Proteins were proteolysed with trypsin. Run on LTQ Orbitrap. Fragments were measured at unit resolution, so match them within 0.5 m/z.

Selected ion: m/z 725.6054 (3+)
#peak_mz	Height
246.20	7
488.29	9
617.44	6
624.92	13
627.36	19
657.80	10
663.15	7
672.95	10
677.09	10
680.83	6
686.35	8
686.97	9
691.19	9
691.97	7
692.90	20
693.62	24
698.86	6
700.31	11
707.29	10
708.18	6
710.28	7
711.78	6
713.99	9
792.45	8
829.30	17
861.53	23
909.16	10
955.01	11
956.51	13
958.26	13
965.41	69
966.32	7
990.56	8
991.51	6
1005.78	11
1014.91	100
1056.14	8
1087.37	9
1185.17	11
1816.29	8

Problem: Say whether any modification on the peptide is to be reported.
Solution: Yes, modified as follows: phosphorylation on S1.

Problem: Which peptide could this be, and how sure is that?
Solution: S[Phospho]VGDDDEEEEEEDEEIVK (0.99)

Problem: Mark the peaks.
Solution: 246.20: y(2)+, 488.29: y(4)+, 617.44: y(5)+, 624.92: y(10)++, 657.80: b(11)++, 672.95: b(12)-H3PO4++, 692.90: precursor-H3PO4+++, 700.31: b(7)-H3PO4+, 829.30: b(8)-H3PO4+, 861.53: y(7)+, 909.16: b(8)-H2O+ or b(15)++, 955.01: y(16)++, 956.51: b(16)-H2O++, 958.26: b(9)-H3PO4+, 965.41: b(16)++, 990.56: y(8)+, 1005.78: b(17)-H2O++, 1014.91: b(17)++, 1056.14: b(9)+, 1087.37: b(10)-H3PO4+, 1185.17: b(10)+, 1816.29: b(15)+

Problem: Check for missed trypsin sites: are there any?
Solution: Missed cleavages: none.

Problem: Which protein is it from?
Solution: Serine/threonine-protein kinase BLUS1 (BLUS1, O23304), residues 326 to 343.